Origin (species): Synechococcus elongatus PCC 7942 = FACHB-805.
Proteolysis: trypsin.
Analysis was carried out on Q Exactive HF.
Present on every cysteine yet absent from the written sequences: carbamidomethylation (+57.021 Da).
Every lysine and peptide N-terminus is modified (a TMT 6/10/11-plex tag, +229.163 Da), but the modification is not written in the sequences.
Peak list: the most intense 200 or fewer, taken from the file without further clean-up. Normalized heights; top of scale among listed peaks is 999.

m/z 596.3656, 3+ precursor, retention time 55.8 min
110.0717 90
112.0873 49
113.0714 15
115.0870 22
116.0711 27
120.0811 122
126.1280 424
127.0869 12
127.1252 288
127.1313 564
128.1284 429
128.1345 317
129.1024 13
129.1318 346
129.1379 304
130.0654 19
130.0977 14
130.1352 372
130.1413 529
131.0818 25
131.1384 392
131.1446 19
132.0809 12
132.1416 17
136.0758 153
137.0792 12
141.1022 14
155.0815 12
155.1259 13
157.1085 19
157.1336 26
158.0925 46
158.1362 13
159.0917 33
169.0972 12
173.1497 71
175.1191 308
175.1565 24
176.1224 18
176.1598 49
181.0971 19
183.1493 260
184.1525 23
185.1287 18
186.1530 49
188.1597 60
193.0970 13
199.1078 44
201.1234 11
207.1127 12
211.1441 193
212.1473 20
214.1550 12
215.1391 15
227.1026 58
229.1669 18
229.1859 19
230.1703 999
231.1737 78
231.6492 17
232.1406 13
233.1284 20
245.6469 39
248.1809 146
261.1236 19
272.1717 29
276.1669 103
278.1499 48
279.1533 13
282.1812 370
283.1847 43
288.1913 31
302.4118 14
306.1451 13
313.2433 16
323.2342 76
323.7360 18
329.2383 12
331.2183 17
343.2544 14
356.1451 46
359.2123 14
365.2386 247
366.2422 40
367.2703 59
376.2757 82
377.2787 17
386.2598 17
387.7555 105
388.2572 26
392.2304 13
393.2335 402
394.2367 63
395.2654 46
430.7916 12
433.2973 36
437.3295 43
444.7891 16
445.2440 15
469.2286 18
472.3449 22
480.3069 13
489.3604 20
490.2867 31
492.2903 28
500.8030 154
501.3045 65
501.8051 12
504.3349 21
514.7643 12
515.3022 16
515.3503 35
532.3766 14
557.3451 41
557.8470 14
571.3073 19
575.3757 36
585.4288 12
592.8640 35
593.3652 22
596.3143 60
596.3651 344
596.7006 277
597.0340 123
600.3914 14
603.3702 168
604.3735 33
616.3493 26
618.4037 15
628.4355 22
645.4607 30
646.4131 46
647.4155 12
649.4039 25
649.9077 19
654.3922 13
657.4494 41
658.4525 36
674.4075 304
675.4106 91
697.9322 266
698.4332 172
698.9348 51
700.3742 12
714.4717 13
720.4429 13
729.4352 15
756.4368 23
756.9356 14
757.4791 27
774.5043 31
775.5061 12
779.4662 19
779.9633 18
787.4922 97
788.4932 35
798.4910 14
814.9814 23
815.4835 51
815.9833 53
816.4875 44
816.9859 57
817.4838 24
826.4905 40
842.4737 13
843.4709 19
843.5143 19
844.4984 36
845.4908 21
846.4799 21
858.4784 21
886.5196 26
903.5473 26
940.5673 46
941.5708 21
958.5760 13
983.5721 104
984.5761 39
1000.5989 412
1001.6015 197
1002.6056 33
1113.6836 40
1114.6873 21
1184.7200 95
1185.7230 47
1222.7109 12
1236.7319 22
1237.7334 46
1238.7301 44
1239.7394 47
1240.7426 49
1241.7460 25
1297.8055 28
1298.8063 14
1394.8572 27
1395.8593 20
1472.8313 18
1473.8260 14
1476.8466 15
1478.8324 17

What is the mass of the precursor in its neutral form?
First m/z − 1.00728, then × 3: 1786.075 Da.

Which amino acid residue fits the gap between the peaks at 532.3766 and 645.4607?
Gap of 113.0841 observed, consistent with residue mass 113.0841 for leucine or isoleucine (L/I).

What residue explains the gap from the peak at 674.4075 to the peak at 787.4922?
Difference 113.0847, in line with leucine or isoleucine (L/I) (residue mass 113.0841).

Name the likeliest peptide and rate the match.
YPIAIPEEIKR
Reliability: 0.99

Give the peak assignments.
| m/z | ion |
|---|---|
| 175.12 | y1 |
| 532.38 | y2 |
| 645.46 | y3 |
| 323.23 | y3^2 |
| 774.50 | y4 |
| 387.76 | y4^2 |
| 903.55 | y5 |
| 1000.60 | y6 |
| 500.80 | y6^2 |
| 1113.68 | y7 |
| 557.35 | y7^2 |
| 1184.72 | y8 |
| 592.86 | y8^2 |
| 1297.81 | y9 |
| 649.40 | y9^2 |
| 1394.86 | y10 |
| 697.93 | y10^2 |
| 393.23 | b1 |
| 490.29 | b2 |
| 603.37 | b3 |
| 674.41 | b4 |
| 787.49 | b5 |
| 157.11 | y1-H2O |
| 158.09 | y1-NH3 |
| 515.35 | y2-NH3 |
| 628.44 | y3-NH3 |
| 757.48 | y4-NH3 |
| 886.52 | y5-NH3 |
| 983.57 | y6-NH3 |
| 492.29 | y6-NH3^2 |
| 365.24 | a1 |
| 575.38 | a3 |
| 646.41 | a4 |
| 596.37 | precursor^3 |
| 157.13 | IA-CO internal |
| 183.15 | PI-CO internal |
| 185.13 | IA internal |
| 199.11 | PE-CO internal |
| 211.14 | PI internal |
| 227.10 | PE internal |
| 282.18 | PIA internal |
| 356.15 | PEE internal |
| 395.27 | PIAI internal |
| 469.23 | IPEE internal |
| 600.39 | EIK internal |
| 729.44 | EEIK internal |
| 826.49 | PEEIK internal |
| 112.09 | Imm-R-NH3 |
| 136.08 | Imm-Y |
| 230.17 | intact tag |
| 126.13 | reporter |
| 127.13 | reporter |
| 127.13 | reporter |
| 128.13 | reporter |
| 128.13 | reporter |
| 129.13 | reporter |
| 129.14 | reporter |
| 130.14 | reporter |
| 130.14 | reporter |
| 131.14 | reporter |
| 131.14 | reporter |
| 132.14 | reporter isotope |
| 137.08 | Imm-Y isotope |
| 176.12 | y1 isotope |
| 184.15 | PI-CO internal isotope |
| 212.15 | PI internal isotope |
| 231.17 | intact tag isotope |
| 283.18 | PIA internal isotope |
| 323.74 | y3^2 isotope |
| 366.24 | a1 isotope |
| 388.26 | y4^2 isotope |
| 394.24 | b1 isotope |
| 501.30 | y6^2 isotope |
| 501.81 | y6^2 2nd isotope |
| 557.85 | y7^2 isotope |
| 593.37 | y8^2 isotope |
| 596.70 | precursor^3 isotope |
| 597.03 | precursor^3 2nd isotope |
| 604.37 | b3 isotope |
| 647.42 | a4 isotope |
| 649.91 | y9^2 isotope |
| 675.41 | b4 isotope |
| 698.43 | y10^2 isotope |
| 698.93 | y10^2 2nd isotope |
| 775.51 | y4 isotope |
| 788.49 | b5 isotope |
| 984.58 | y6-NH3 isotope |
| 1001.60 | y6 isotope |
| 1002.61 | y6 2nd isotope |
| 1114.69 | y7 isotope |
| 1185.72 | y8 isotope |
| 1298.81 | y9 isotope |
| 1395.86 | y10 isotope |

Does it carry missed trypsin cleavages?
Count: 1. Location: after K10.